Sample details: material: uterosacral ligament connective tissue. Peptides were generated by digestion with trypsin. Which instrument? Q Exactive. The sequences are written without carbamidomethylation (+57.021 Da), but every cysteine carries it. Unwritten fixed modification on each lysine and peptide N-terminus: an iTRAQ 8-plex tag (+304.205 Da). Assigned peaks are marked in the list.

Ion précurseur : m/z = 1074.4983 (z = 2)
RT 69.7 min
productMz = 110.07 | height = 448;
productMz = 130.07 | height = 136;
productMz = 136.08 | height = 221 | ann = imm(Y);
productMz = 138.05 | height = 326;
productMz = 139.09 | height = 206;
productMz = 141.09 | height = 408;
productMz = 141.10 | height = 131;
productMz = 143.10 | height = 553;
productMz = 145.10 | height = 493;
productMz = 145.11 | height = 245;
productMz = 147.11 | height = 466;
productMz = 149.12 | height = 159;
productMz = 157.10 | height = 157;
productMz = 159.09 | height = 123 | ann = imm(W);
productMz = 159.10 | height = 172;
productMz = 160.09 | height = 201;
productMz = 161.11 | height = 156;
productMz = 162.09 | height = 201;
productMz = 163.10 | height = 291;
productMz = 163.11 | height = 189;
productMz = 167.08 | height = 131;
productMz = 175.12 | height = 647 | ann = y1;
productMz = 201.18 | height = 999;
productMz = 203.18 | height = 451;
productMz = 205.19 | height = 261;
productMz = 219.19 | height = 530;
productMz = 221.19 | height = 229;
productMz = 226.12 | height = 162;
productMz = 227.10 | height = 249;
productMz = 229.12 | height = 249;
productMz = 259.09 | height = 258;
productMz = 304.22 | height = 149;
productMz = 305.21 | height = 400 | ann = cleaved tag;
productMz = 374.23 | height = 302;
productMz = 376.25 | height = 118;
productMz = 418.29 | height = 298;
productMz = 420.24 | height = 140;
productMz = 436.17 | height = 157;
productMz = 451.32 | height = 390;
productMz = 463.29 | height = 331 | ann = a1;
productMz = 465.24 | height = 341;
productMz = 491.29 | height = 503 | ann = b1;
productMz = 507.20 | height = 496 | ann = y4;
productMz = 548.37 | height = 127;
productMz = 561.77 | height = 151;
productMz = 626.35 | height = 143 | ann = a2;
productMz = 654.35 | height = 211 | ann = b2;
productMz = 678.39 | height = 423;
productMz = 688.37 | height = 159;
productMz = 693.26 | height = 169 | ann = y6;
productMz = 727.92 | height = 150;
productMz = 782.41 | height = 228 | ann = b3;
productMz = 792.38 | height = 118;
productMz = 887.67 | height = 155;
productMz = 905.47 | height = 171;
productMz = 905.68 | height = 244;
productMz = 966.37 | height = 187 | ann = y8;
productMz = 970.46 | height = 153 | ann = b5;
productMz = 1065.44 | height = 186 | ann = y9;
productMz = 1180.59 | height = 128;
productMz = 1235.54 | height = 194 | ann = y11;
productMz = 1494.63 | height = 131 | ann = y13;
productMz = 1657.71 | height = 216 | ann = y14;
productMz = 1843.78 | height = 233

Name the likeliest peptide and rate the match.
WYQMGIVSWGEGCDR - almost certain

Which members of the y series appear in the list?
y1, y4, y6, y8, y9, y11, y13 and y14.

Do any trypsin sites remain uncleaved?
None present.

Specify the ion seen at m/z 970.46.
The peak at m/z 970.46 comes from b5, that is, the first 5 residues (WYQMG), charge 1+.